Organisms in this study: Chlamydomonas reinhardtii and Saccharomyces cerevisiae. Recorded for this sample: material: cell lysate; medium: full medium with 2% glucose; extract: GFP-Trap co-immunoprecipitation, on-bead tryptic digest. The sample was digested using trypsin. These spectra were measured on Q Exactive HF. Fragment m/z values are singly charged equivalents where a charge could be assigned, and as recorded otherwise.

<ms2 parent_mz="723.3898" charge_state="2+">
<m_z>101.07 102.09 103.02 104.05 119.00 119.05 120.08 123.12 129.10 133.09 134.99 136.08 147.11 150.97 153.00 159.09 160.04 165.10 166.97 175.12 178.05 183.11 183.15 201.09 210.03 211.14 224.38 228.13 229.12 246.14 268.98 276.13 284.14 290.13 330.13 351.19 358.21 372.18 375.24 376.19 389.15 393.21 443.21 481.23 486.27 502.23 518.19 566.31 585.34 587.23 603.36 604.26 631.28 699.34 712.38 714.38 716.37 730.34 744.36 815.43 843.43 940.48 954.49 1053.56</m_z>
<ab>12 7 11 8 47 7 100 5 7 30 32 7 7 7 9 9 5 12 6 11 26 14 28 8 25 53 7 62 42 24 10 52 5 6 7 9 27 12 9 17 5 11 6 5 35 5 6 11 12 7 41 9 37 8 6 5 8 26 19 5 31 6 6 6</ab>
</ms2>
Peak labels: 246.14 = y2 +QV, 393.21 = y3 +F, 603.36 = y5 +PL, 502.23 = b5, 631.28 = b6 +E, 744.36 = b7 +I, 843.43 = b8 +V, 940.48 = b9 +P, 1053.56 = b10 +L, 228.13 = y2-H2O, 229.12 = y2-NH3, 376.19 = y3-NH3, 284.14 = b3-H2O, 815.43 = a8, 714.38 = precursor-H2O++, 330.13 = int AEE, 358.21 = int PLF, 389.15 = int GMAE, 443.21 = int AEEI, 486.27 = int PLFQ, 101.07 = immonium Q, 104.05 = immonium M, 120.08 = immonium F
Best candidate: IGMAEEIVPLFQV
Probability correct: 0.99
Calculated monoisotopic mass: 1444.7636 Da
Backbone bonds with an ion: 7 of 12
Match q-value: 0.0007
Taxon: Saccharomyces cerevisiae
Neutral mass: 1444.765 Da
Peptide ends: one end was not made by the enzyme
Residues the ladder does not order: I1-E5, Q12-V13